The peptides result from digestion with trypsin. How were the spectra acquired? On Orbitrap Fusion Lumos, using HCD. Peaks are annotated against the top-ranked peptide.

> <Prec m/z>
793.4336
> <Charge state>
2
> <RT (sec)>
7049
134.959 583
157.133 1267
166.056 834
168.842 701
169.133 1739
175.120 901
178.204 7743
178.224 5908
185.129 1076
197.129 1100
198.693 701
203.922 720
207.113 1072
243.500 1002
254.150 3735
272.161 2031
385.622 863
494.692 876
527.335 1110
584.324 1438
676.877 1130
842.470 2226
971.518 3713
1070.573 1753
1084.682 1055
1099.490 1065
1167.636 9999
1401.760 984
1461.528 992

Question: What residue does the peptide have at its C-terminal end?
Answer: R (arginine).

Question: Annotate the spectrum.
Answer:
ion	m/z
y1	175.120
y5	527.335
y8	842.470
y9	971.518
y10	1070.573
y11	1167.636
y11 2+	584.324
y13	1401.760
b2	185.129
b3	272.161
b3-H2O	254.150
a2	157.133
int(PV-CO)	169.133
int(PV)	197.129

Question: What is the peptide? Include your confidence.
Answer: ALSFPVESDIAPIAR
Confidence: confident, 99%

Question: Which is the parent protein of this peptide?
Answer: PZP alpha-2-macroglobulin like (LOC100430319, A0A1D5QF45), residues 521 to 535.